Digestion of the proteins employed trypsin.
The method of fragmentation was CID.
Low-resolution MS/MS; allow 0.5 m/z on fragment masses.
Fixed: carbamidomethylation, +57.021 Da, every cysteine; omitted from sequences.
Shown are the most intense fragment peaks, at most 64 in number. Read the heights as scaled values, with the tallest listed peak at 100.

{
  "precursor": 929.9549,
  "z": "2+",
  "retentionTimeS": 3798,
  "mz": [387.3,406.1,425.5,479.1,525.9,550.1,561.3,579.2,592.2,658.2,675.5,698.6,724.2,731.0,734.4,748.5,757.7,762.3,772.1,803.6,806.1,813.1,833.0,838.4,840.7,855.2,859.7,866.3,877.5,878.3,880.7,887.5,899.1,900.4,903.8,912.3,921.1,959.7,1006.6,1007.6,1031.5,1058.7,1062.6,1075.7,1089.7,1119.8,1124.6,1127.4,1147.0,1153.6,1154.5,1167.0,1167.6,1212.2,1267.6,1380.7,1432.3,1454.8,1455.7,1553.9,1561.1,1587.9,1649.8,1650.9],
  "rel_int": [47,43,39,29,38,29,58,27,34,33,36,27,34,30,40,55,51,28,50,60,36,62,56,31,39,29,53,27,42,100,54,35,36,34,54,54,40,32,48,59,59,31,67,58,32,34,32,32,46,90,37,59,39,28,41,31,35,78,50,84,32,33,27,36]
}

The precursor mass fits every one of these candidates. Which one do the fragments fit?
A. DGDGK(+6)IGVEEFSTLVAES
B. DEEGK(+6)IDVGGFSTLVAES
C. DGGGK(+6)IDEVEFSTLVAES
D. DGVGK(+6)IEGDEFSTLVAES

A

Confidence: almost certain, 99%
What each peak is: b8 748.5; b9 877.5; parent-H2O++ 921.1; b10 1006.6; b11 1153.6; b11 iso1 1154.5; y12 1267.6; y13 1380.7; b14 1454.8; b14 iso1 1455.7; b15 1553.9